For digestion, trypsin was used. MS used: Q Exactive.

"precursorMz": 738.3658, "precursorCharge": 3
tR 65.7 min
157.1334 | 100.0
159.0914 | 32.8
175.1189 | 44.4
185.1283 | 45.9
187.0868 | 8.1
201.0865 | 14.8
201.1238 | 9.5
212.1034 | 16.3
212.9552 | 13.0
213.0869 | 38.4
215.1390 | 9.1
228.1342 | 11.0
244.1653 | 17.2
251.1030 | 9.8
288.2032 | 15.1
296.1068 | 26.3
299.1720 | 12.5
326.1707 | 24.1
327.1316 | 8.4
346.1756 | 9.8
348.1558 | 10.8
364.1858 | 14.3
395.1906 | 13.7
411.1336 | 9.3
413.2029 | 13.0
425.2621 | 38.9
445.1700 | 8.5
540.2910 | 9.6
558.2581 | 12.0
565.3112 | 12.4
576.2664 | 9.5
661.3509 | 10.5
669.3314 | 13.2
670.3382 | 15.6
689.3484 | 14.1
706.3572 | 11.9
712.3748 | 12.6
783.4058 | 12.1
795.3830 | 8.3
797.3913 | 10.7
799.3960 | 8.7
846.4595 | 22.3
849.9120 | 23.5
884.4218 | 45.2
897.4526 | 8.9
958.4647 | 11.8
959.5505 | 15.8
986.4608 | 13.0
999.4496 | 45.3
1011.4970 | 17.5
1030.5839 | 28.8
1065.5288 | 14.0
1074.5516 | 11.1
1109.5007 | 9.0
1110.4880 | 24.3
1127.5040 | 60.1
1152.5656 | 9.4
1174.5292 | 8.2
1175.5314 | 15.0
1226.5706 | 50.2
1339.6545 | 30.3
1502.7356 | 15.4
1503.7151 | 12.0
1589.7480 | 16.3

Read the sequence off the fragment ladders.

Precursor m/z 738.3658 at 3+ works out to 2212.076 Da neutral mass.

y series | from C-terminus | start H2O + H+ (19.018):
y1 175.1189: +156.1011 = R
y2 288.2032: +113.0843 = L/I
y3 425.2621: +137.0589 = H
y4 540.2910: +115.0289 = D
y5 669.3314: +129.0404 = E
y6 797.3913: +128.0599 = Q
y7 884.4218: +87.0305 = S
y8 999.4496: +115.0278 = D
y9 1127.5040: +128.0544 = Q
y10 1226.5706: +99.0666 = V
y11 1339.6545: +113.0839 = L/I
y12 1502.7356: +163.0811 = Y
y13 1589.7480: +87.0124 = S
The whole peptide (MH+) lies 623.33 above the last y ion, matching a stretch that the mass alone does not identify

b series, N-terminal end first, starting from the mass of a proton (1.007):
b2 185.1283: +184.1210 = a gap, perhaps A + L/I
b3 299.1720: +114.0437 = N

b 299.1720 plus y 1589.7480 differs from the neutral mass plus two protons by 325.17 = a stretch that the mass alone does not identify

Reading, N- to C-terminus: [184.1210]N[325.17]SYLVQDSQEDHLR (unresolved stretches are given as masses). Leu and Ile weigh the same, so both are written L.

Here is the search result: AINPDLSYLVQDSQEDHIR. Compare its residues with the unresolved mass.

The gap of 184.1210 is AI, calculated 184.121.
The gap of 325.17 is PDL, calculated 325.164.
Calculated mass 2212.076 Da; observed 2212.076 Da.

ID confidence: very strong
Fragment matches: 157.13: a2, 1127.50: y9, 1226.57: y10, 185.13: b2, 999.45: y8, 884.42: y7, 175.12: y1, 425.26: y3, 213.09: internal PD, 1339.65: y11, 1110.49: y9-NH3, 326.17: internal PDL, 212.10: internal NP, 1589.75: y13, 670.34: y11++, 1502.74: y12, 288.20: y2, 364.19: internal LSY, 689.35: internal PDLSYL, 669.33: y5, 413.20: internal PDLS, 299.17: b3, 228.13: internal IN, 797.39: y6, 346.18: internal LSY-H2O, 251.10: internal SY, 540.29: y4, 201.12: internal LS, 576.27: internal PDLSY, 1109.50: y9-H2O, 327.13: internal NPD, 795.38: y13++